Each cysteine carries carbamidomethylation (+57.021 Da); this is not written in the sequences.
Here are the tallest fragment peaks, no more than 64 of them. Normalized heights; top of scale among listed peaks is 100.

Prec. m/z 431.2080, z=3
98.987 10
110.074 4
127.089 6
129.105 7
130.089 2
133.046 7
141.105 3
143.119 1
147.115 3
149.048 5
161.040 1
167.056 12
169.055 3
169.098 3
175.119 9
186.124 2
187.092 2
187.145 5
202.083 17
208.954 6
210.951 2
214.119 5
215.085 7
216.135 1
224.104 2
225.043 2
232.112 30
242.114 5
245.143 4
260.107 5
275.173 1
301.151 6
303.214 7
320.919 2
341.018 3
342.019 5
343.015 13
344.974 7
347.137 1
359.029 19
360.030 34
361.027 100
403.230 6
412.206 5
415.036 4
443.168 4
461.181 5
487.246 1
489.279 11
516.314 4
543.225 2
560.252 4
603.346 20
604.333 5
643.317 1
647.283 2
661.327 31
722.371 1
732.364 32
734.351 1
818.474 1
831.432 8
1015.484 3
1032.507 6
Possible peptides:
1) CVSNVAGDGEKR, 0.99
Calculated mass: 1290.5986 Da
Precursor mass error: +2.7 ppm
From protein: Isoleucine--tRNA ligase (ileS, A0A7H8U9I7)
Species: Enterobacter cloacae
Observed mass: 1290.602 Da
Labelled peaks:
175.119	y1
303.214	y2
489.279	y4
245.143	y4++
661.327	y6
732.364	y7
831.432	y8
1032.507	y10
260.107	b2
347.137	b3
461.181	b4
560.252	b5
643.317	y6-H2O
1015.484	y10-NH3
443.168	b4-H2O
543.225	b5-NH3
133.046	a1
232.112	a2
301.151	internal VSN

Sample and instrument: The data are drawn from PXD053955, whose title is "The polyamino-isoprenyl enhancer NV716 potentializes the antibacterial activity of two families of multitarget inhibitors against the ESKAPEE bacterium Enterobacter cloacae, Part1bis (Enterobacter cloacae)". Species of origin: Enterobacter cloacae. The sample: strain: ATCC 23355; material: cell lysate; extract: streptavidin enrichment of click-labelled proteins. Protease for the digest: trypsin. Spectrometer: Q Exactive Plus. Multiply charged fragments may be listed at their singly charged m/z, since the data were charge-deconvoluted.